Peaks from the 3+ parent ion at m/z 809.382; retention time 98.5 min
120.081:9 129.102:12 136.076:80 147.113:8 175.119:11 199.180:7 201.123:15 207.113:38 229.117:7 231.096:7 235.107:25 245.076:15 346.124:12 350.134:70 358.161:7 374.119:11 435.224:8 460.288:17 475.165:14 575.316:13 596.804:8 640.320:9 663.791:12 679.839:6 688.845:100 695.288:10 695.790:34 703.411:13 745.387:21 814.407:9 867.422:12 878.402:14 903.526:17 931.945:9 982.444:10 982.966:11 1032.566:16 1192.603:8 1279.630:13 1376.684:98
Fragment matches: 688.845: y12++, 1376.684: y12+, 136.076: immonium Y, 350.134: b3+, 207.113: a2+, 235.107: b2+, 745.387: y13++, 460.288: y4+, 903.526: y8+, 1032.566: y9+, 245.076: internal ED, 201.123: internal SL, 475.165: internal TEDQ[Deamidated], 703.411: y6+, 1279.630: y11+, 575.316: y5+, 867.422: y15++, 346.124: internal TED, 175.119: y1+, 374.119: internal EDQ[Deamidated], 640.320: y11++, 931.945: y16++, 596.804: y10++, 1192.603: y10+, 231.096: internal TE, 229.117: internal DL, 358.161: internal DQ[Deamidated]L, 679.839: y12-H2O++
Leading candidate: YADLTEDQ[Deamidated]LPSC[Carbamidomethyl]ESLKDTIAR (good, 95%)
PTMs: deamidation on Q8 and carbamidomethylation on C12 | Backbone bonds with an ion: 14 of 20 | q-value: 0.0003 | Protein match: Phosphoglycerate mutase 1 (Pgam1, Q9DBJ1) | Observed mass: 2425.124 Da

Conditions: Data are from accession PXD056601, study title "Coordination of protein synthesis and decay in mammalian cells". Sample origin: Mus musculus. The peptides result from digestion with trypsin. Fragmentation was carried out by HCD, with Orbitrap Exploris 480 as the instrument.